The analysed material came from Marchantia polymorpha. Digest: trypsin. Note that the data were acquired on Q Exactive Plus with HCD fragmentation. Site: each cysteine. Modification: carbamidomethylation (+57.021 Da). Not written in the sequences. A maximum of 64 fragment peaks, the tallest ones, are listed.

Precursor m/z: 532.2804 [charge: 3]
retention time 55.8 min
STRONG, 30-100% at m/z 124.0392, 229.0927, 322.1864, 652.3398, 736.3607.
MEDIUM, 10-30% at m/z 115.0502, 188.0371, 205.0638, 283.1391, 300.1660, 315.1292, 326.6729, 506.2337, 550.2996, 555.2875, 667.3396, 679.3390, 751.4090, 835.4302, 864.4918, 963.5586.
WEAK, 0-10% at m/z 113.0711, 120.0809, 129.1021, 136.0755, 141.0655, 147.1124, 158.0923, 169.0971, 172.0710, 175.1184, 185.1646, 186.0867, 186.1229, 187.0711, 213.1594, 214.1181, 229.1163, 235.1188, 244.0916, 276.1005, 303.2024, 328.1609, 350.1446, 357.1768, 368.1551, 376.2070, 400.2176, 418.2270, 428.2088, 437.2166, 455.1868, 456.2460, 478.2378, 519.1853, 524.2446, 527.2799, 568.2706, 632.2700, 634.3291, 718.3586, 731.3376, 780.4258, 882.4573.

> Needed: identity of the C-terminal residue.
Lysine (K)

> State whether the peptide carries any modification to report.
Yes. Modification(s): oxidation on M2.

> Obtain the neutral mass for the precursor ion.
1593.819 Da, obtained as 3 × (m/z − 1.00728).

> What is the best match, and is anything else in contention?
GM(+15.99)AGGEIVIVPHDGVK
Assignment confidence: 99%

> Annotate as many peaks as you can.
y1-18 (129.1021), b2-64 (141.0655), y1 (147.1124), int. AGG (186.0867), b2 (205.0638), int. GGE (244.0916), b3 (276.1005), y3 (303.2024), int. AGGE (315.1292), y6(2+) (326.6729), int. PHD (350.1446), int. GGEI (357.1768), y7(2+) (376.2070), y4-18 (400.2176), y4 (418.2270), b6-64 (455.1868), int. PHDGV (506.2337), b6 (519.1853), y5 (555.2875), b7-64 (568.2706), b7 (632.2700), y6-18 (634.3291), y6 (652.3398), b8-64 (667.3396), b8 (731.3376), y7 (751.4090), b9-64 (780.4258), y8 (864.4918), y9 (963.5586)

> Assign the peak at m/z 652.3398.
The ion observed at m/z 652.3398 is y6. It represents the last 6 residues (PHDGVK), charge 1+.

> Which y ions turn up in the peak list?
y1, y3, y4, y5, y6, y7, y8 and y9.

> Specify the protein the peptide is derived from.
glutamate synthase (ferredoxin) (AXG93_3217s1470, A0A176VWF3), residues 1456 to 1471.